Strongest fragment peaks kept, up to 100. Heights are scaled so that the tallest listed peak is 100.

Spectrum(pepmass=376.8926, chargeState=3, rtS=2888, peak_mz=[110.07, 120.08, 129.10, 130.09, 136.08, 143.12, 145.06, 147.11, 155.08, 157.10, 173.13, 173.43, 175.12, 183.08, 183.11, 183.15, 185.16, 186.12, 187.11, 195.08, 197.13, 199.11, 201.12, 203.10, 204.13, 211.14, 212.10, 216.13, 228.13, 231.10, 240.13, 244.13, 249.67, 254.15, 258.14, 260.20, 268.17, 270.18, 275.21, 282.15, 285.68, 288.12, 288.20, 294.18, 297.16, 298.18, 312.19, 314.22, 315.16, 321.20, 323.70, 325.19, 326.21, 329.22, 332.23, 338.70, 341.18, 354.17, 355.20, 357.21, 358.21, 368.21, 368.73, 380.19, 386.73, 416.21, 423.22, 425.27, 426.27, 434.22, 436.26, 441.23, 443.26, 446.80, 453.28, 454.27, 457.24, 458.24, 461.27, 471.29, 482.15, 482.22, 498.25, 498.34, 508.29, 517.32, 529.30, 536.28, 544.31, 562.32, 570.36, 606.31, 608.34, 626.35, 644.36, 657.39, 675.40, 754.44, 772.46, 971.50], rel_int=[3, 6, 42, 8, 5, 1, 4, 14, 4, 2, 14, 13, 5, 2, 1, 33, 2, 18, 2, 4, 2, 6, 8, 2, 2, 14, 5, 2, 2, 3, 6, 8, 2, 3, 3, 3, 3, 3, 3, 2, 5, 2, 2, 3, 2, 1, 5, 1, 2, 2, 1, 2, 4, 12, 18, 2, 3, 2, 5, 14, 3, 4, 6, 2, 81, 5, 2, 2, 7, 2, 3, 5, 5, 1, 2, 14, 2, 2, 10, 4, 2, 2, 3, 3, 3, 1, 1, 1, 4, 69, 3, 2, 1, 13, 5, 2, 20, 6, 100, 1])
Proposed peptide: ISGVPITEGKK
Probability correct: 0.99
Mods: none | Chemical formula: C50H89N13O16 | Calculated monoisotopic mass: 1127.6550 Da | Mass error: +0.8 ppm | Explained intensity: 79% | Bonds covered: 10 of 10 | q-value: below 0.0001 | Protein match: Inosine-5'-monophosphate dehydrogenase (guaB, A0A3E2VQU0) | Protein's organism: Enterocloster citroniae
Annotated peaks: 129.10 y1-H2O+ | 130.09 y1-NH3+ | 145.06 int. SG | 147.11 y1+ | 157.10 int. GV | 173.13 a2+ | 183.11 b2-H2O+ | 183.15 int. PI-CO | 186.12 int. GK | 197.13 int. VP | 201.12 b2+ | 203.10 int. TE-CO | 211.14 int. PI | 231.10 int. TE | 240.13 b3-H2O+ | 244.13 int. SGV | 254.15 int. GVP | 258.14 b3+ | 275.21 y2+ | 288.12 int. TEG | 294.18 int. PIT-H2O | 297.16 int. EGK-H2O | 312.19 int. PIT | 314.22 y3-H2O+ | 315.16 int. EGK | 329.22 a4+ | 332.23 y3+ | 341.18 int. SGVP | 357.21 b4+ | 386.73 y7++ | 416.21 int. TEGK | 426.27 a5+ | 436.26 y8++ | 441.23 int. PITE | 443.26 y4-H2O+ | 454.27 b5+ | 461.27 y4+ | 498.25 int. PITEG | 508.29 y10++ | 544.31 y5-H2O+ | 562.32 y5+ | 626.35 int. PITEGK | 657.39 y6-H2O+ | 675.40 y6+ | 754.44 y7-H2O+ | 772.46 y7+

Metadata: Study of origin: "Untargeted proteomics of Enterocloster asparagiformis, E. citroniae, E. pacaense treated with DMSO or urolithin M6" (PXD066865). Sample details: material: cell lysate; treatment: vehicle (DMSO); time: 4 h. Proteins were proteolysed with trypsin. Which instrument? Orbitrap Fusion.